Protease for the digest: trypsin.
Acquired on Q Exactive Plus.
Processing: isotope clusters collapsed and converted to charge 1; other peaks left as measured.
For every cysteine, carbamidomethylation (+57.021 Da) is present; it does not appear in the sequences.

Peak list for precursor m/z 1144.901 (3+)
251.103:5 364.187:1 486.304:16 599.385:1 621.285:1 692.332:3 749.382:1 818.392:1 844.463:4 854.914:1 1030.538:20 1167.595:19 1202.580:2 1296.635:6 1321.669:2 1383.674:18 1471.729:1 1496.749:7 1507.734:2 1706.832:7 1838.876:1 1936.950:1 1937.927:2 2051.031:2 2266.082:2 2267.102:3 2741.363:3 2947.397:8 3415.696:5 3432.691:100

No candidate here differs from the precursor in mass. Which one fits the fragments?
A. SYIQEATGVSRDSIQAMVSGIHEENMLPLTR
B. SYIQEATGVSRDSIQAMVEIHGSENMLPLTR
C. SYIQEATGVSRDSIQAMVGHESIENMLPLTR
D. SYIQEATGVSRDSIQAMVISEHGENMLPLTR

D = SYIQEATGVSRDSIQAMVISEHGENMLPLTR. Matches (b and y ions) = 14 for A, 14 for B, 14 for C and 19 for D.

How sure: 0.99
What each peak is: 486.30 y4, 599.39 y5, 844.46 y7, 1030.54 y9, 1167.60 y10, 1296.64 y11, 1383.67 y12, 1496.75 y13, 2741.36 y25, 251.10 b2, 364.19 b3, 621.29 b5, 692.33 b6, 1507.73 b14, 818.39 b15^2, 1706.83 b16, 1936.95 b18, 2266.08 b21, 2947.40 b27, 854.91 y15-18^2, 3432.69 precursor, 2267.10 b21 iso1